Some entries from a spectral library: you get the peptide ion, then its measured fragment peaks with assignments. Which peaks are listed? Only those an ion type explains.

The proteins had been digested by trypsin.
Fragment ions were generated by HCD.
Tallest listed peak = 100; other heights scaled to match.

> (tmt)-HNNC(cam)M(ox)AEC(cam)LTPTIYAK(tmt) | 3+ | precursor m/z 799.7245
110.070 [100.0] imm H
133.042 [7.3] imm C(cam)
136.075 [8.6] imm Y
230.169 [31.7] tag ion
367.227 [4.2] b1+
376.273 [19.4] y1+
378.174 [12.5] b4++
447.310 [17.6] y2+
451.692 [16.5] b5++
487.210 [10.7] b6++
551.731 [9.1] b7++
595.309 [7.1] b3+
610.372 [25.1] y3+
723.454 [7.6] y4+
755.338 [7.0] b4+
824.503 [5.4] y5+
921.553 [19.8] y6+
1038.456 [5.0] b7-CH4SO+
P(correct): 0.99

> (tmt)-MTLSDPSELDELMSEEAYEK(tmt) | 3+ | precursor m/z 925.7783
136.075 [12.4] imm Y
167.080 [7.1] internal PS-H2O
185.091 [3.6] internal PS
189.086 [3.0] internal SE-CO
199.070 [3.6] internal SE-H2O
201.122 [3.3] internal LS
215.138 [2.9] internal TL
217.081 [8.0] internal SE
229.117 [6.0] internal LD
230.169 [23.9] tag ion
245.075 [12.1] internal DE
296.122 [6.9] internal PSE-H2O
314.133 [4.6] internal PSE
340.148 [3.5] internal ELD-H2O
346.122 [3.1] internal SEE
358.159 [7.0] internal ELD
361.208 [5.4] b1+
376.273 [29.0] y1+
462.255 [7.8] b2+
487.305 [3.0] y2-H2O+
505.315 [23.9] y2+
542.242 [10.1] internal PSELD
575.338 [11.7] b3+
662.369 [14.3] b4+
668.377 [27.5] y3+
671.284 [2.9] internal PSELDE
739.413 [19.0] y4+
759.384 [5.2] b5-H2O+
777.395 [100.0] b5+
850.443 [2.5] y5-H2O+
868.454 [12.0] y5+
874.447 [3.6] b6+
943.468 [13.4] b7-H2O+
961.478 [13.4] b7+
997.496 [6.3] y6+
1062.524 [4.9] a8+
1072.510 [4.2] b8-H2O+
1084.527 [14.0] y7+
1090.520 [29.9] b8+
1203.604 [6.2] b9+
1215.567 [6.5] y8+
1318.629 [7.4] b10+
1447.670 [8.4] b11+
P(correct): 0.99